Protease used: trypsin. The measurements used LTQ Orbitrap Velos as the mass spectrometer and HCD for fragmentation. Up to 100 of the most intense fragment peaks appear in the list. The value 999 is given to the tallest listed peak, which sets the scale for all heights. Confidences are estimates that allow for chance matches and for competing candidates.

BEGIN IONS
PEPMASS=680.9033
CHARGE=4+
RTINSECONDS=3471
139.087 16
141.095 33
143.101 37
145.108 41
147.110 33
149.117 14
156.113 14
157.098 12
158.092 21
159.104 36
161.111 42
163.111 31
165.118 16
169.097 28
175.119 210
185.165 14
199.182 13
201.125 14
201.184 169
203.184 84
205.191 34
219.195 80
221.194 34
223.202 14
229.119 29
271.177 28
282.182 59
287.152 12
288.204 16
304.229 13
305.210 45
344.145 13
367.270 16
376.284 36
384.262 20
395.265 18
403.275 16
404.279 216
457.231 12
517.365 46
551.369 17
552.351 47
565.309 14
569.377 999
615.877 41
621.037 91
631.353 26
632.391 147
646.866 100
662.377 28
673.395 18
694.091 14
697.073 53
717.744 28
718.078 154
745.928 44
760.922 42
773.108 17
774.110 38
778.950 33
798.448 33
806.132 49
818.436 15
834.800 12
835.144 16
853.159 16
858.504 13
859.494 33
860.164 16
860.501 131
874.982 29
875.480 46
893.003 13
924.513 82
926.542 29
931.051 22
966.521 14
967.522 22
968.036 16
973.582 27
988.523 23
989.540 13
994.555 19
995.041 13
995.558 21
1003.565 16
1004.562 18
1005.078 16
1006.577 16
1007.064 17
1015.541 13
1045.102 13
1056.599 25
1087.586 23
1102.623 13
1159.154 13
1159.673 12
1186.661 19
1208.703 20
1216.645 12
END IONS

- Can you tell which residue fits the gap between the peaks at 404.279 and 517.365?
  The interval measures 113.086 and matches leucine or isoleucine (L/I), residue mass 113.084.

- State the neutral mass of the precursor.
  2719.584 Da, the result of (m/z minus 1.00728) times 4.

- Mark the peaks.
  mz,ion
175.119,y_1
288.204,y_2
569.377,y_5
798.448,y_8
615.877,y_9^2
673.395,y_10^2
931.051,y_14^2
621.037,y_14^3
1045.102,y_16^2
697.073,y_16^3
1102.623,y_17^2
1159.154,y_18^2
773.108,y_18^3
404.279,b_1
517.365,b_2
632.391,b_3
860.501,b_5
973.582,b_6
745.928,b_10^2
718.078,b_14^3
774.110,b_16^3
158.092,y_1-NH3
271.177,y_2-NH3
384.262,y_3-NH3
552.351,y_5-NH3
1208.703,b_17-NH3^2
376.284,a_1
169.097,int(PA)
201.125,int(LD-CO)
229.119,int(LD)
282.182,int(PAL)
344.145,int(DLD)
395.265,int(PALI)
457.231,int(LDLD)
662.377,int(DK(itraq8)GG)
305.210,intact tag
1159.673,y_18^2 13C

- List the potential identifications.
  {"(itraq8)-VLDLDLFRVDK(itraq8)GGDPALIR": "99%"}